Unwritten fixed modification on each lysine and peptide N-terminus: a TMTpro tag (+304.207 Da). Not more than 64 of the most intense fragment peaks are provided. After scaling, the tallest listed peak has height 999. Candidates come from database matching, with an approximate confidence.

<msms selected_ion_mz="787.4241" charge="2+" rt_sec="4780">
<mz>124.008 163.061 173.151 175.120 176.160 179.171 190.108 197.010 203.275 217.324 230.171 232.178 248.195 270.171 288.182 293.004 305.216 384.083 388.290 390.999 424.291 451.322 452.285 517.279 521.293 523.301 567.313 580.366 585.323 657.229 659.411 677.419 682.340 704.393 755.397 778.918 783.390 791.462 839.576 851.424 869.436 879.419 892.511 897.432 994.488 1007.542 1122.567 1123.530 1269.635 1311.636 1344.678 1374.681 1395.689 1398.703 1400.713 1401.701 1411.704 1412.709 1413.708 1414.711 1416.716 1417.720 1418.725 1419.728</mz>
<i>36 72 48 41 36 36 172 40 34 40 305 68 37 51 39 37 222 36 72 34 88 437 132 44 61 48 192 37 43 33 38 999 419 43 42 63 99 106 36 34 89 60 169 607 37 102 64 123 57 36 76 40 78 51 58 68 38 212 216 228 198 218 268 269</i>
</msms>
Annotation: 451.322 is y_1 +K | 580.366 is y_2 +E | 677.419 is y_3 +P | 791.462 is y_4 +N | 892.511 is y_5 +T | 1007.542 is y_6 +D | 1122.567 is y_7 +D | 452.285 is b_1 +F | 567.313 is b_2 +D | 682.340 is b_3 +D | 783.390 is b_4 +T | 897.432 is b_5 +N | 994.488 is b_6 +P | 1123.530 is b_7 +E | 659.411 is y_3-H2O | 879.419 is b_5-H2O | 424.291 is a_1 | 755.397 is a_4 | 869.436 is a_5 | 778.918 is p-NH3^2 | 305.216 is cleaved tag
Candidates, best first:
  FDDTNPEK - 99%
PTMs: only the fixed ones; Elemental formula: C57[13C]14H110N12[15N]4O23; Calculated monoisotopic mass: 1572.8281 Da; Precursor error: +3.5 ppm; Intensity explained: 53%; Bond coverage: 7 of 7; Order taken from the database: none

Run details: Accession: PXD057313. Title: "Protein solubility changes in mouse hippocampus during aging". Biological source: Mus musculus. The peptides result from digestion with trypsin. Tandem mass spectra were obtained on Orbitrap Exploris 480 by means of HCD fragmentation.